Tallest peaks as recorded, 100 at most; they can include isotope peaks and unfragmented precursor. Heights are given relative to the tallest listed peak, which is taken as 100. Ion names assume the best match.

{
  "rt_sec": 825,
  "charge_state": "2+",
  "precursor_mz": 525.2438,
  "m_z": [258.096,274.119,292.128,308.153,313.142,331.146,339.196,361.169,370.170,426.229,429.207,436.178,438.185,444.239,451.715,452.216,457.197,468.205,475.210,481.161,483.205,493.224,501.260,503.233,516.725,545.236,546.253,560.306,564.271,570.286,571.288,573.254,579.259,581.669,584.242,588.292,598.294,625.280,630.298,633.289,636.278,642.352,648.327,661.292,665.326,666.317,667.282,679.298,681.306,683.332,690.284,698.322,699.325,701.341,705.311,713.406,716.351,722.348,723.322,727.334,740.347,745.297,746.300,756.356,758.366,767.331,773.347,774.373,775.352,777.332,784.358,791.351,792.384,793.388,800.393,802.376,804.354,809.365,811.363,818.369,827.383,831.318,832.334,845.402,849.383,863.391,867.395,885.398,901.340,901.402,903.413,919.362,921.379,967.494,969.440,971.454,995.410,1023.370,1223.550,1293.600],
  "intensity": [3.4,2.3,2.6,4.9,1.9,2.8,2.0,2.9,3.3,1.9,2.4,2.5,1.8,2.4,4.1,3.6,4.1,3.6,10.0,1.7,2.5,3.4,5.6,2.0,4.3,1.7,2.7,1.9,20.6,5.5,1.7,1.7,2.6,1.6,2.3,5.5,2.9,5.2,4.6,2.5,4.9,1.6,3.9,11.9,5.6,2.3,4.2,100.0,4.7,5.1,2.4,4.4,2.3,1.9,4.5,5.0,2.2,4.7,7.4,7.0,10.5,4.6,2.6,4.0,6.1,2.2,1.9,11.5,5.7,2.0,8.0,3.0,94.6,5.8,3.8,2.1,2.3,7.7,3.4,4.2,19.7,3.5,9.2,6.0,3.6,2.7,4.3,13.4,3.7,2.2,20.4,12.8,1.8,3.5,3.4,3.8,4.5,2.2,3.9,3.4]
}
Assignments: y2 +SW = 292.128, y4 +SG = 436.178, y5 +K = 564.271, y6 +D = 679.298, y7 +I = 792.384, b6 = 701.341, b7 +G = 758.366, b8 +S = 845.402, y2-H2O = 274.119, y3-H2O = 331.146, y5-H2O = 546.253, y6-H2O = 661.292, y7-H2O = 774.373, y7-NH3 = 775.352, y8-NH3 = 903.413, y8-H2O++ = 451.715, b4-H2O = 468.205, b6-H2O = 683.332, b7-H2O = 740.347, b8-H2O = 827.383, precursor-NH3++ = 516.725, int IDKS = 444.239, y8-H2O++ M+1 = 452.216, y7 M+1 = 793.388
Candidates:
1. EQIDKSGSW - 0.99
Modified residues: none
Formula: C45H68N12O17
Precursor error: -9.0 ppm
Explained intensity: 54%
Cleavages seen: 7 of 8
Observed mass: 1048.473 Da
Residues the ladder does not order: E1-Q2

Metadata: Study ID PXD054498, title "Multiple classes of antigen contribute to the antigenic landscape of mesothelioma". organism=Homo sapiens. Sample details: material: pleural effusion cells; clinical group: epithelioid malignant pleural mesothelioma; extract: HLA class I peptides (W6/32 immunoprecipitation). The spectra come from peptides that were not subjected to protease digestion. Instrument = Bruker Daltonics timsTOF series.